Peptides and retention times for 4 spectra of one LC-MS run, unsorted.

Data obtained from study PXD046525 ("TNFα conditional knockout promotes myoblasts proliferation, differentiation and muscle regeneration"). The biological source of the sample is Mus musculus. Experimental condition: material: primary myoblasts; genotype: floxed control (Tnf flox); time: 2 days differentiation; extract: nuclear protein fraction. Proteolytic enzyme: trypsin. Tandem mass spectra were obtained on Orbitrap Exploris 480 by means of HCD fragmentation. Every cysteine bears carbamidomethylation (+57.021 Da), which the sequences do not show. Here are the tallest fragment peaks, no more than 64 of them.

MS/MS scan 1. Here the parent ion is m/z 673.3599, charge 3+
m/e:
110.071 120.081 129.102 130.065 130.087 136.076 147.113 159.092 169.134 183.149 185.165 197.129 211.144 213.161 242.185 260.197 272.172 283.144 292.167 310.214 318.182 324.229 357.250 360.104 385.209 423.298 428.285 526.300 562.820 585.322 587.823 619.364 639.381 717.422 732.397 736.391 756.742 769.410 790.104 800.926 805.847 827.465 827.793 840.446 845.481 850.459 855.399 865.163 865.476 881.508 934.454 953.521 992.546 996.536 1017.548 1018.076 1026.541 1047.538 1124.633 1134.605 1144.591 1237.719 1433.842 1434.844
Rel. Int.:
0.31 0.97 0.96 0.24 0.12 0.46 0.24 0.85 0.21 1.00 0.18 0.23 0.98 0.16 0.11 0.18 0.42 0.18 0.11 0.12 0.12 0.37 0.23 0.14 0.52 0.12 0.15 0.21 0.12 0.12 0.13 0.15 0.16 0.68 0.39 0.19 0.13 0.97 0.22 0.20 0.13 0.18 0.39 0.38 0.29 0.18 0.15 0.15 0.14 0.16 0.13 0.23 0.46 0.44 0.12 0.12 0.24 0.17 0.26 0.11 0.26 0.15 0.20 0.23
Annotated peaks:
147.113  y1 +K
260.197  y2 +L
357.250  y3 +P
428.285  y4 +A
769.410  y7 +PEN(+0.98)
385.209  y7++
840.446  y8 +A
585.322  b5
732.397  b6 +F
845.481  b7 +I
992.546  b8 +F
129.102  y1-H2O
130.087  y1-NH3
242.185  y2-H2O
827.465  b7-H2O
120.081  F immonium
159.092  W immonium
What it could be:
1. KEDLVFIFWAPEN(+0.98)APLK	high
Retention time: 86.8 min

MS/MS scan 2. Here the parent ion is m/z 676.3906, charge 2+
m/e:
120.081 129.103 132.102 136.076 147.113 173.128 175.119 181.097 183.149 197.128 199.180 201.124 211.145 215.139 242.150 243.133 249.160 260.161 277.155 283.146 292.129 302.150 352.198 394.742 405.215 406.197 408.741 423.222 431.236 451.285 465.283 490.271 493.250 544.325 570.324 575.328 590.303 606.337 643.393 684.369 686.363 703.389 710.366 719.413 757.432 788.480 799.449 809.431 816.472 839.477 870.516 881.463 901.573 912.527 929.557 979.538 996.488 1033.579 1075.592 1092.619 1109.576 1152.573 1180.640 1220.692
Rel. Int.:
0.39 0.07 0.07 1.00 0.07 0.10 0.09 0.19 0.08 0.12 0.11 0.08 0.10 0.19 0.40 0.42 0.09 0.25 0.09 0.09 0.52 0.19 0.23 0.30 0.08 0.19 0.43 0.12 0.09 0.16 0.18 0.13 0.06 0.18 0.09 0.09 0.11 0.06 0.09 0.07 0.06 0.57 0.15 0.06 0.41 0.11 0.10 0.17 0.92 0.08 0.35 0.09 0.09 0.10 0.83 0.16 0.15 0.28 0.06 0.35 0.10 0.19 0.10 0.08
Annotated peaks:
132.102  y1 +L
260.161  y2 +Q
423.222  y3 +Y
211.145  b2 +LP
575.328  b5 +INH
703.389  b6 +Q
352.198  b6++
816.472  b7 +I
408.741  b7++
929.557  b8 +I
465.283  b8++
1092.619  b9 +Y
242.150  y2-H2O
243.133  y2-NH3
405.215  y3-H2O
406.197  y3-NH3
686.363  b6-NH3
799.449  b7-NH3
912.527  b8-NH3
1075.592  b9-NH3
183.149  a2
788.480  a7
249.160  internal IY-CO
277.155  internal IY
292.129  internal YQ
493.250  internal INHQ
590.303  internal PINHQ
136.076  Y immonium
What it could be:
1. LPINHQIIYQL	very high
Retention time: 68.5 min

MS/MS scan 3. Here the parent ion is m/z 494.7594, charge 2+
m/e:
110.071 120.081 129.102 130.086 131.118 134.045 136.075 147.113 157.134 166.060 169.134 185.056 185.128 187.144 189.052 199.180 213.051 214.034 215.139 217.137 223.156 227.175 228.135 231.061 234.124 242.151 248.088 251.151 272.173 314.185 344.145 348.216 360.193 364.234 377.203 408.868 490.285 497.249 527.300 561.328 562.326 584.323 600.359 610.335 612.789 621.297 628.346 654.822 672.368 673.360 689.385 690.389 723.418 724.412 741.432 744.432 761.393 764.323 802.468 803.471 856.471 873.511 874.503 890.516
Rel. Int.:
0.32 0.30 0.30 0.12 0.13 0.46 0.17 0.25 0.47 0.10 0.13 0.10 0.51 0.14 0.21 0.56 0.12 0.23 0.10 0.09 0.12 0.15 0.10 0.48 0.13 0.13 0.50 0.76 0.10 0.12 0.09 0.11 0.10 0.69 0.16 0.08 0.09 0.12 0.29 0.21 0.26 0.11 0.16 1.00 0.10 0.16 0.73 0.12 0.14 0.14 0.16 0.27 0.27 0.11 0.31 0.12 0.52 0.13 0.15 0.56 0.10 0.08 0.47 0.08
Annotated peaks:
134.045  y1 +D
248.088  y2 +N
251.151  b2 +IH
364.234  b3 +L
527.300  b4 +Y
628.346  b5 +T
741.432  b6 +L
231.061  y2-NH3
344.145  y3-NH3
610.335  b5-H2O
723.418  b6-H2O
223.156  a2
110.071  H immonium
136.075  Y immonium
What it could be:
1. IHLYTLND	very high
Retention time: 45.2 min

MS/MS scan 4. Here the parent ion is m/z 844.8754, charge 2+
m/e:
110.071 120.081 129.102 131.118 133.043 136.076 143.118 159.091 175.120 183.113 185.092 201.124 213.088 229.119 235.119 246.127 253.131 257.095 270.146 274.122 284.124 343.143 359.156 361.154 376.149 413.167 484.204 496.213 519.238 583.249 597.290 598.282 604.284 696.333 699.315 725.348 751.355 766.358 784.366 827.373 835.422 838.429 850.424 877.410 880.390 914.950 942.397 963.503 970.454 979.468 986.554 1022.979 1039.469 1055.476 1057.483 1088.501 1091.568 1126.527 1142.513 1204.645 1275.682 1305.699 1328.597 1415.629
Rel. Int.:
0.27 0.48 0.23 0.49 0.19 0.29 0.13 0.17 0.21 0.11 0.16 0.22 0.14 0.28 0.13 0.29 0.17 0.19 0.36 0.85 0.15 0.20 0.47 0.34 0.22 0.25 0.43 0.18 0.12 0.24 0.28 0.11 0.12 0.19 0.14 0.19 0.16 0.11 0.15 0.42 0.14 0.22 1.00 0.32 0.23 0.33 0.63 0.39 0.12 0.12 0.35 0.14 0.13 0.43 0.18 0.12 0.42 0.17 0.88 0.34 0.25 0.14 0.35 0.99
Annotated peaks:
359.156  y3 +PQD
496.213  y4 +H
583.249  y5 +S
696.333  y6 +L
827.373  y7 +M
942.397  y8 +D
1055.476  y9 +L
1142.513  y10 +S
1328.597  y11 +W
1415.629  y12 +S
274.122  b2 +IC
361.154  b3 +S
519.238  y9-H2O++
699.315  y12-H2O++
343.143  b3-H2O
1088.501  b9-H2O
246.127  a2
110.071  H immonium
133.043  C(cam) immonium
159.091  W immonium
What it could be:
1. ICSWSLDMLSHPQD	very high
Retention time: 73.4 min